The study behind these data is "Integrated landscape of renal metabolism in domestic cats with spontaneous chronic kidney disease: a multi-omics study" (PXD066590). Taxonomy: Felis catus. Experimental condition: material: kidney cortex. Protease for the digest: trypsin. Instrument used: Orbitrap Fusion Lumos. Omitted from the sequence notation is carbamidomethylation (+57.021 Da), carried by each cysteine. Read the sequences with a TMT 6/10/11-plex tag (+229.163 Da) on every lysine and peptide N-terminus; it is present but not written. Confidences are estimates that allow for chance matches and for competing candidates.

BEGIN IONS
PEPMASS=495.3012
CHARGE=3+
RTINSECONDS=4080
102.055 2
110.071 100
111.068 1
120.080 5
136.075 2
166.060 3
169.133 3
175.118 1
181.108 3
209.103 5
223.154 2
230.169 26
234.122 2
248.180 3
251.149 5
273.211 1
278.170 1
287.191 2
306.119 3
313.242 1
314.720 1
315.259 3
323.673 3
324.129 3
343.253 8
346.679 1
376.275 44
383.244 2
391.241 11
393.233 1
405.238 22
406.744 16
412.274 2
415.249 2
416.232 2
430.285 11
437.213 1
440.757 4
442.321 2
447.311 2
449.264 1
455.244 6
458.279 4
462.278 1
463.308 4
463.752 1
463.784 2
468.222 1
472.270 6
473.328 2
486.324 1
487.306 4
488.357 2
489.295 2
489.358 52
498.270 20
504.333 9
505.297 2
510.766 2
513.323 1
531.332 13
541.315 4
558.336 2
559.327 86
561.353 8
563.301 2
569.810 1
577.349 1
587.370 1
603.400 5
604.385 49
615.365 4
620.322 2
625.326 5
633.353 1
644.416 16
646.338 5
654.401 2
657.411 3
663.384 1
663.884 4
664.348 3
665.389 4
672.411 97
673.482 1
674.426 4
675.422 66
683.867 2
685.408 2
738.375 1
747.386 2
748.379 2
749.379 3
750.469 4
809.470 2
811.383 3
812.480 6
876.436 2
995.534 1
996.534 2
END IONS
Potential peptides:
1. LSELHADLK: high, 99%
Elemental formula: C61[13C]8H116N14[15N]2O19 | Theoretical neutral mass: 1482.8812 Da | Precursor error: +0.4 ppm | Protein: LDL receptor related protein associated protein 1 (LRPAP1, A0ABI7ZB08) | Residues the ladder does not order: none
Assignments: 102.055 = immonium E, 110.071 = immonium H, 181.108 = internal-HA-CO, 209.103 = internal-HA, 223.154 = internal-LH-CO, 230.169 = tag ion, 251.149 = internal-LH, 315.259 = a1, 324.129 = internal-HAD, 343.253 = b1, 376.275 = y1, 405.238 = b5^2, 406.744 = y5^2, 412.274 = b2-H2O, 430.285 = b2, 437.213 = internal-LHAD, 440.757 = b6^2, 489.295 = p-H2O^3, 489.358 = y2, 498.270 = b7^2, 531.332 = a3, 541.315 = b3-H2O, 559.327 = b3, 604.385 = y3, 644.416 = a4, 654.401 = b4-H2O, 657.411 = y4-H2O, 672.411 = b4, 675.422 = y4, 809.470 = b5, 812.480 = y5, 995.534 = b7